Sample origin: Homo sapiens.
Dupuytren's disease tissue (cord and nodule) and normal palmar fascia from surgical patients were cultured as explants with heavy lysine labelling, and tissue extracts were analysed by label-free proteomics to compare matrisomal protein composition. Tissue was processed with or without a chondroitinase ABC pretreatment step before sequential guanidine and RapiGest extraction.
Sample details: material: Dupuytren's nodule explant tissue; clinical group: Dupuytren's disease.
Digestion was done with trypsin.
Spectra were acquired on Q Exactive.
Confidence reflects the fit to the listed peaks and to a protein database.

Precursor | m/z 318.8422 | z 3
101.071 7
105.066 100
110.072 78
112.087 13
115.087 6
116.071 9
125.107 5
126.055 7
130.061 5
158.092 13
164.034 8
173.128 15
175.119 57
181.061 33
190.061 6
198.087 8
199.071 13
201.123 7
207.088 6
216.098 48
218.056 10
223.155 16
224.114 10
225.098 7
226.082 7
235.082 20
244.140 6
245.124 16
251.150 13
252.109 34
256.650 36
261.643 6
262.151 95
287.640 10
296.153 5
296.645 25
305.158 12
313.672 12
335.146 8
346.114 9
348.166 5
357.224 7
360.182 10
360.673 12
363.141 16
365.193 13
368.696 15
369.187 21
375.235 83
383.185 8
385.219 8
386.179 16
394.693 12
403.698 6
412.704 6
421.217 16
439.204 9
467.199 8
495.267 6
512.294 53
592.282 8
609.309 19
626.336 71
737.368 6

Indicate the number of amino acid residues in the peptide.
The peptide is 8 residues long.

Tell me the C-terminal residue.
Arginine, symbol R.

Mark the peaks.
175.119	y1 +R
262.151	y2 +S
375.235	y3 +I
512.294	y4 +H
256.650	y4 2+
626.336	y5 +N
313.672	y5 2+
421.217	y7 2+ +SQ
201.123	b2 +LS
158.092	y1-NH3
244.140	y2-H2O
245.124	y2-NH3
357.224	y3-H2O
495.267	y4-NH3
609.309	y5-NH3
305.158	y5-NH3 2+
737.368	y6-NH3
368.696	y6-H2O 2+
369.187	y6-NH3 2+
412.704	y7-NH3 2+
173.128	a2
198.087	internal SQ-H2O
216.098	internal SQ
223.155	internal HI-CO
224.114	internal NH-CO
251.150	internal HI
252.109	internal NH
365.193	internal NHI
467.199	internal SQNH
101.071	Imm-Q
110.072	Imm-H
112.087	Imm-R-NH3

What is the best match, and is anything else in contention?
LSQNHISR
Reliability: 0.99

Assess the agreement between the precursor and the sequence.
A theoretical m/z of 318.8420 puts the error at +0.5 ppm.

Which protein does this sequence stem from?
Prolargin (PRELP, P51888), residues 178 to 185.